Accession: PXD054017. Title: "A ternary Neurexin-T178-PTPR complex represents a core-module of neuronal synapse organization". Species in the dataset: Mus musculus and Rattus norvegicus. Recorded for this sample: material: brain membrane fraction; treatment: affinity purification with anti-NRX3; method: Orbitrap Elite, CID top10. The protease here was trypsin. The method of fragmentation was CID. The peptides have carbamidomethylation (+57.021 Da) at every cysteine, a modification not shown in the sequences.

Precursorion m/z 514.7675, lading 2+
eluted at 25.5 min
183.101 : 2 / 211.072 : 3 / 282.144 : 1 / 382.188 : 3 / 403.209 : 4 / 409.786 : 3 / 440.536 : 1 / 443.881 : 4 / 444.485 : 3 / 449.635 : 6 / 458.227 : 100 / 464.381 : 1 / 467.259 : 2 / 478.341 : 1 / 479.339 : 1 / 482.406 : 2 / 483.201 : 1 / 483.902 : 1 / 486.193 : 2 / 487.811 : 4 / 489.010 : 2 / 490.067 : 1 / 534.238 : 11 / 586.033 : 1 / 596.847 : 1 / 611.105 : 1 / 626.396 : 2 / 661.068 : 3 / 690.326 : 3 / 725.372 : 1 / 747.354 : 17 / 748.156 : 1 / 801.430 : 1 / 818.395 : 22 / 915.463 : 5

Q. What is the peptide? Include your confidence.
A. {"LPAGK[+27.9949]MNNR": "90%"}

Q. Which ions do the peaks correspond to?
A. 403.21 (y3); 534.24 (y4); 690.33 (y5); 747.35 (y6); 818.40 (y7); 915.46 (y8); 458.23 (y8++)

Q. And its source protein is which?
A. Neurexin-3 (Nrxn3, Q6P9K9, Mus musculus), residues 1424 to 1432 (not unique: other genes encoding it, 2).

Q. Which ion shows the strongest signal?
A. The peak at m/z 458.227 is the ion y8++, which here means the last 8 residues (PAGKMNNR), charge 2+.